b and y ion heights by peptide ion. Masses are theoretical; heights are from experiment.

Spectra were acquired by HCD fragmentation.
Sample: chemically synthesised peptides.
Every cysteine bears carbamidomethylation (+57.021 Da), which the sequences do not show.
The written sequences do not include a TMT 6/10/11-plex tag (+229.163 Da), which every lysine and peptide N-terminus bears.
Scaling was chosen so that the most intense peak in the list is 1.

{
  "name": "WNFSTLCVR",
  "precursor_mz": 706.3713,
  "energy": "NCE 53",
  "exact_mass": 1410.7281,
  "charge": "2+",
  "mz_values": [175.119,274.187,416.250,434.218,530.292,547.302,648.350,677.361,735.382,764.393,865.441,882.450],
  "intensity_values": [1.000,0.161,0.312,0.054,0.505,0.043,0.021,0.151,0.021,0.129,0.043,0.011],
  "assignment": ["y1","y2","b1","y3","b2","y4","y5","b3","y6","b4","b5","y7"]
}

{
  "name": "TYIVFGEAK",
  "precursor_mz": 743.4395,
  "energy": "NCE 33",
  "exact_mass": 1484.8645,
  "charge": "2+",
  "mz_values": [331.218,376.276,447.313,494.281,576.355,607.365,633.377,706.434,780.445,853.502,879.514,910.524,992.598,1039.566,1110.603,1155.661],
  "intensity_values": [0.520,0.310,0.560,0.640,0.140,1.000,0.670,0.860,0.990,0.360,0.750,0.110,0.280,0.240,0.120,0.320],
  "assignment": ["b1","y1","y2","b2","y3","b3","y4","b4","y5","b5","y6","b6","y7","b7","b8","y8"]
}

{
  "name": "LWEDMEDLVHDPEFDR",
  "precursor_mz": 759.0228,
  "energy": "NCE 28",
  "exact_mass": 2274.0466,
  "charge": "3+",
  "mz_values": [175.119,290.146,343.254,437.214,458.201,507.736,529.334,564.278,566.257,621.791,658.376,663.310,686.312,749.366,751.833,773.403,778.337,806.879,809.346,904.444,915.396,919.927,966.907,1014.464,1033.486,1050.975,1127.548,1148.513,1242.575,1261.597,1360.666],
  "intensity_values": [0.290,0.010,0.090,0.080,0.930,0.200,0.050,0.190,0.020,0.120,0.070,1.000,0.020,0.250,0.150,0.230,0.340,0.690,0.030,0.080,0.370,0.050,0.020,0.070,0.050,0.090,0.020,0.250,0.010,0.110,0.110],
  "assignment": ["y1","y2","b1","y3","y7 2+","y8 2+","b2","y9 2+","y4","y10 2+","b3","y5","y11 2+","b10 2+","y12 2+","b4","y6","b11 2+","y13 2+","b5","y7","b13 2+","y15 2+","y8","b6","b15 2+","y9","b7","y10","b8","b9"]
}

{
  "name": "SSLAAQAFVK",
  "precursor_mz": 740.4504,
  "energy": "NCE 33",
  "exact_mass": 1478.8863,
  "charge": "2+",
  "mz_values": [317.202,376.276,404.234,475.344,517.318,588.355,622.413,659.393,693.450,787.451,821.508,858.488,892.545,963.582,1005.557,1076.667,1104.625,1163.699],
  "intensity_values": [0.330,1.000,0.380,0.450,0.590,0.720,0.500,0.540,0.560,0.550,0.340,0.480,0.390,0.340,0.330,0.130,0.220,0.140],
  "assignment": ["b1","y1","b2","y2","b3","b4","y3","b5","y4","b6","y5","b7","y6","y7","b8","y8","b9","y9"]
}

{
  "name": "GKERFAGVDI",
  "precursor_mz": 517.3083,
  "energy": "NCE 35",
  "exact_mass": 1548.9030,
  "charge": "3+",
  "mz_values": [132.102,247.129,387.250,465.300,602.864,652.398,709.911],
  "intensity_values": [0.546,0.819,0.364,0.182,0.546,0.546,1.000],
  "assignment": ["y1","y2","b3 2+","b4 2+","b7 2+","b8 2+","b9 2+"]
}

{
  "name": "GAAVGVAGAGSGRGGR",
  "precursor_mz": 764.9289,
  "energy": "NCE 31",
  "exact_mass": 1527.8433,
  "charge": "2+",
  "mz_values": [175.119,287.192,289.162,358.229,429.266,502.284,528.334,585.356,586.318,677.873,684.424,755.461,774.397,812.483,845.434,883.520,944.502,1001.523,1100.592,1171.629],
  "intensity_values": [0.510,0.220,0.550,0.360,0.740,0.170,0.980,0.320,0.150,1.000,0.660,0.520,0.390,0.170,0.550,0.230,0.230,0.630,0.210,0.170],
  "assignment": ["y1","b1","y3","b2","b3","y5","b4","b5","y14 2+","b15 2+","b6","b7","y9","b8","y10","b9","y11","y12","y13","y14"]
}

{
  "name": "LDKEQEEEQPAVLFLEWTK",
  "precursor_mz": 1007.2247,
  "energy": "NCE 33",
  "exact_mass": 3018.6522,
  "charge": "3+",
  "mz_values": [343.254,376.276,408.273,458.281,472.794,477.323,536.824,601.345,663.403,665.866,730.388,792.445,794.417,815.539,842.943,878.462,905.529,927.996,944.582,984.538,1052.598,1058.072,1072.640,1114.614,1165.682,1179.136,1201.683,1264.750,1281.696,1330.725,1335.787,1432.840,1459.768,1560.899,1587.827,1755.917,1854.985],
  "intensity_values": [0.030,0.210,0.020,0.110,0.050,0.290,0.050,0.120,0.380,0.200,0.390,0.330,1.000,0.020,0.150,0.550,0.290,0.330,0.030,0.170,0.290,0.050,0.030,0.010,0.230,0.020,0.040,0.070,0.010,0.060,0.030,0.200,0.110,0.040,0.130,0.020,0.010],
  "assignment": ["b1","y1","b3 2+","b2","b4 2+","y2","b5 2+","b6 2+","y3","b7 2+","b8 2+","y4","b9 2+","b3","b10 2+","b11 2+","y5","b12 2+","b4","b13 2+","y6","b14 2+","b5","b15 2+","y7","b16 2+","b6","y8","y17 2+","b7","y9","y10","b8","y11","b9","b11","b12"]
}

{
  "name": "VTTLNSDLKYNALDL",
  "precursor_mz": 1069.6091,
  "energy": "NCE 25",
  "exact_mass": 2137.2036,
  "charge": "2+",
  "mz_values": [329.239,430.286,531.334,644.418,708.356,715.935,758.461,797.466,845.493,854.488,890.006,946.548,960.520,1004.062,1065.614,1073.604,1178.698,1293.725,1380.757,1430.862,1494.800,1607.884,1708.932,1809.980],
  "intensity_values": [0.140,0.050,0.050,0.090,0.010,0.130,0.040,0.140,0.020,0.160,0.260,0.490,0.180,1.000,0.030,0.030,0.120,0.010,0.020,0.010,0.030,0.010,0.010,0.020],
  "assignment": ["b1","b2","b3","b4","y6","b9 2+","b5","b10 2+","b6","b11 2+","b12 2+","b13 2+","b7","b14 2+","y7","b8","y8","y9","y10","b9","y11","y12","y13","y14"]
}